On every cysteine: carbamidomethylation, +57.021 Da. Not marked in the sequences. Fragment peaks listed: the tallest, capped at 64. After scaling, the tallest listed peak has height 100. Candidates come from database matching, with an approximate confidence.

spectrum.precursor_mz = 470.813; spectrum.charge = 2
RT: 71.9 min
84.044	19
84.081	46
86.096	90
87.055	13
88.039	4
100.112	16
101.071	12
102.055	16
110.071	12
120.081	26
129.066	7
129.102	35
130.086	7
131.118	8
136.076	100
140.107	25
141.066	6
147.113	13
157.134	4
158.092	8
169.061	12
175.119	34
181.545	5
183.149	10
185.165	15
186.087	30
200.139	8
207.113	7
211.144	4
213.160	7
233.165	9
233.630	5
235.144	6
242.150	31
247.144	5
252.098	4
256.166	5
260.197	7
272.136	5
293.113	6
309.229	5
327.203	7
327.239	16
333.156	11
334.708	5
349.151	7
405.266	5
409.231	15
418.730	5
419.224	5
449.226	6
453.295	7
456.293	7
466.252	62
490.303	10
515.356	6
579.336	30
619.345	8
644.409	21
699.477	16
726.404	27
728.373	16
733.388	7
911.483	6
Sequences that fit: {"LQK(+56.03)AALLK": "65%", "none of these": "35%"}
Annotated peaks: L/I immonium = 86.096, K-NH3 immonium = 84.081, y1-H2O = 129.102, b2 = 242.150, Q-NH3 immonium = 84.044, y6 = 699.477, y1 = 147.113, Q immonium = 101.071, y1-NH3 = 130.086, y2 = 260.197, y5 = 515.356

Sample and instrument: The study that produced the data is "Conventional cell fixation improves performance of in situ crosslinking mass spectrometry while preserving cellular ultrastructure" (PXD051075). Species listed for the study: Escherichia coli and Homo sapiens. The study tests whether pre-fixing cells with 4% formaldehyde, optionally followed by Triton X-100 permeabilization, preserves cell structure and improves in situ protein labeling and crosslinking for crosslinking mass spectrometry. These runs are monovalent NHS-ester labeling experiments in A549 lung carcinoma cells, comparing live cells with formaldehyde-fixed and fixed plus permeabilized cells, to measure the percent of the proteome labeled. The sample: strain: A549; material: cells; treatment: 4% formaldehyde fixation; dose: 1 mM labeling reagent; time: 30 min labeling; medium: Ham's F-12K with 10% FBS. Cleavage enzyme: trypsin. Which instrument and fragmentation? Orbitrap Eclipse and HCD.